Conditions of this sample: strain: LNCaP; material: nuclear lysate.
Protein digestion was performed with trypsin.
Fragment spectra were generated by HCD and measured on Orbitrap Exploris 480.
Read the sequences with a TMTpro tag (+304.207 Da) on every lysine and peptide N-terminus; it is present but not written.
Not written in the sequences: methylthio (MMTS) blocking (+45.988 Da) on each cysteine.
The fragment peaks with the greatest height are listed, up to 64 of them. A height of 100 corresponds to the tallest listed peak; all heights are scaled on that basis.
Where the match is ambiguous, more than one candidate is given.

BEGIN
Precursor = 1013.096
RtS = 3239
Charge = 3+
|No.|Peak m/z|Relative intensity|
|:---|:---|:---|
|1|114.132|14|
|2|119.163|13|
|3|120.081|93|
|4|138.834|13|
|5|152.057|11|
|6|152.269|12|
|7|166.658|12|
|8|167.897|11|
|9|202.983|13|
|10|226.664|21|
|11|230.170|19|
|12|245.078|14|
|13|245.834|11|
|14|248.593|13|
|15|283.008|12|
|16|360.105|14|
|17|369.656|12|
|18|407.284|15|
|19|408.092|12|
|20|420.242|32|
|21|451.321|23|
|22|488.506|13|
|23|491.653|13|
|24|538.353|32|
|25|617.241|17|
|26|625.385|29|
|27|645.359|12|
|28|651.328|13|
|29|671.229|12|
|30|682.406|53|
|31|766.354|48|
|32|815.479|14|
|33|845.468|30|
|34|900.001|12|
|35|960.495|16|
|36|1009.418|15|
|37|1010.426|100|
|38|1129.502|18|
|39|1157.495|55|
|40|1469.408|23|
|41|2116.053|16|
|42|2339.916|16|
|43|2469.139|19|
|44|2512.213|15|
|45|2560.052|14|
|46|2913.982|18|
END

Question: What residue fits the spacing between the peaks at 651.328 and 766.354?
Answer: Observed 115.026, residue mass 115.027, matched to aspartate (D).

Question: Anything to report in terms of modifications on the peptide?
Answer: No modifications to list.

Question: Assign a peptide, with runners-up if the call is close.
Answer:
1) DSGSDEDFLMEDDDDSDYGSSK (99%)

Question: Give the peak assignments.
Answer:
m/z 1010.426: b(7)
m/z 120.081: immonium F
m/z 1157.495: b(8)
m/z 682.406: y(4)
m/z 766.354: b(5)
m/z 420.242: b(1)
m/z 538.353: y(2)
m/z 845.468: y(5)
m/z 625.385: y(3)
m/z 451.321: y(1)
m/z 1129.502: a(8)
m/z 960.495: y(6)
m/z 360.105: internal DED
m/z 245.078: internal DE
m/z 651.328: b(4)

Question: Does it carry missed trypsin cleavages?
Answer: The peptide contains none.

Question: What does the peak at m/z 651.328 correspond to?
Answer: m/z 651.328 is identified as b(4), representing the first 4 residues (DSGS), charge 1+.

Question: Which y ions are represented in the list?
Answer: y1, y2, y3, y4, y5 and y6.